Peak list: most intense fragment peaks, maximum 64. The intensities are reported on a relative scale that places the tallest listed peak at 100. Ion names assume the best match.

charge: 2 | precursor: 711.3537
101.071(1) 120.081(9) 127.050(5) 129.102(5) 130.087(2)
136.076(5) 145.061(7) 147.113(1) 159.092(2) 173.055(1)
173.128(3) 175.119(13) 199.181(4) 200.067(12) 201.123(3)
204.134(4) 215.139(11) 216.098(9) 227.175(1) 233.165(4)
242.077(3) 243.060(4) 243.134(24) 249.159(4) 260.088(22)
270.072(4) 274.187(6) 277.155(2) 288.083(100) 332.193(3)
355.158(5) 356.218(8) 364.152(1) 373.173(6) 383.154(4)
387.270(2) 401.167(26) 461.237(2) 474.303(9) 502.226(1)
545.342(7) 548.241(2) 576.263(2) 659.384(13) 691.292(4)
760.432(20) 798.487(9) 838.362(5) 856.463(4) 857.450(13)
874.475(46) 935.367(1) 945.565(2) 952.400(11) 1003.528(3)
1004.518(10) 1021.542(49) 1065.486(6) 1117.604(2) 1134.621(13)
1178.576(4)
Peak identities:
* 175.119 = y1+ +R
* 274.187 = y2+ +V
* 387.270 = y3+ +I
* 474.303 = y4+ +S
* 545.342 = y5+ +A
* 659.384 = y6+ +N
* 760.432 = y7+ +T
* 874.475 = y8+ +N
* 1021.542 = y9+ +F
* 1134.621 = y10+ +L
* 173.055 = b1+ +[Carbamidomethyl]-D
* 288.083 = b2+ +D
* 401.167 = b3+ +L
* 856.463 = y8-H2O+
* 857.450 = y8-NH3+
* 1003.528 = y9-H2O+
* 1004.518 = y9-NH3+
* 1117.604 = y10-NH3+
* 270.072 = b2-H2O+
* 383.154 = b3-H2O+
* 145.061 = a1+
* 260.088 = a2+
* 373.173 = a3+
* 173.128 = int(SI-CO)
* 201.123 = int(SI)
* 216.098 = int(NT)
* 120.081 = Imm-F
Candidate peptides:
  [Carbamidomethyl]-DDLFNTNASIVR: 80%
  D[Carbamidomethyl]DLFNTNASIVR: 10%
  other: 10%
Organism: Verticillium dahliae
Neutral mass: 1420.693 Da

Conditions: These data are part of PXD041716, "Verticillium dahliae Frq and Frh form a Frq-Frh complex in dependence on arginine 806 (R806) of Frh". This one is from Verticillium dahliae JR2. Recorded for this sample: strain: JR2; material: mycelium; medium: simulated xylem medium; time: 2 days; extract: GFP pull-down eluate. Protein cleavage by trypsin. For these measurements the instrument was Q Exactive HF. The software merged each recognised isotope cluster into one peak at charge 1.